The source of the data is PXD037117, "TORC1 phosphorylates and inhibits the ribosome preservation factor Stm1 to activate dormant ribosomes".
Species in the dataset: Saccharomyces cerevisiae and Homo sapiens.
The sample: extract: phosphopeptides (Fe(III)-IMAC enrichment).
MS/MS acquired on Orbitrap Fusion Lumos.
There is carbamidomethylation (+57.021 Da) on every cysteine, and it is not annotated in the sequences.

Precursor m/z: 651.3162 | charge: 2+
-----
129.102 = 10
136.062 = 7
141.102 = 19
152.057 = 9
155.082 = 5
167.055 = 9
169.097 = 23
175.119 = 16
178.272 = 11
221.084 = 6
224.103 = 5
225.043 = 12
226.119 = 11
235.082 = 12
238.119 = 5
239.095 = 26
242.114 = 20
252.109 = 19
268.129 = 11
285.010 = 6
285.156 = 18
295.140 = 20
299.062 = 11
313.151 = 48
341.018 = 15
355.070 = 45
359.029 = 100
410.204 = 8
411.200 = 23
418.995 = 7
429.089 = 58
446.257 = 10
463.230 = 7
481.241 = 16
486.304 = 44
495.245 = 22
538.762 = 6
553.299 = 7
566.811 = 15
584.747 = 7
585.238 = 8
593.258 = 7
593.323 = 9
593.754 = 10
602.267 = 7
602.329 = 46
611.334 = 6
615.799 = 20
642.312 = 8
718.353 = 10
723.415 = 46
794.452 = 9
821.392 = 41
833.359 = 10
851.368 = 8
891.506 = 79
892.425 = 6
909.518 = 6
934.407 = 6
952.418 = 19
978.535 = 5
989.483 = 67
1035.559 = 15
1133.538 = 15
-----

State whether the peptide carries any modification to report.
Yes. The peptide carries the following: phosphorylation on S9.

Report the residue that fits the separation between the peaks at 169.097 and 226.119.
The peaks are 57.022 apart, matching glycine (G) with residue mass 57.021.

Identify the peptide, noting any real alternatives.
APGSPAPAS[Phospho]PTIR, almost certain

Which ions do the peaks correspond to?
141.102 (a2); 155.082 (internal PG); 169.097 (b2); 175.119 (y1); 224.103 (internal PGS-H2O); 226.119 (b3); 242.114 (internal PGS); 285.156 (a4); 295.140 (b4-H2O); 313.151 (b4); 410.204 (b5); 411.200 (y7^2+); 446.257 (y9-H3PO4^2+); 463.230 (b6-H2O); 481.241 (b6); 486.304 (y4); 495.245 (y9^2+); 538.762 (y10^2+); 566.811 (y12-H3PO4^2+); 602.329 (precursor-H3PO4^2+); 615.799 (y12^2+); 642.312 (precursor-H2O^2+); 718.353 (b9-H3PO4); 723.415 (y7-H3PO4); 794.452 (y8-H3PO4); 821.392 (y7); 891.506 (y9-H3PO4); 892.425 (y8); 978.535 (y10-H3PO4); 989.483 (y9); 1035.559 (y11-H3PO4); 1133.538 (y11)

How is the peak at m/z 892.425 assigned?
At m/z 892.425: y8, corresponding to the last 8 residues (APASPTIR), charge 1+.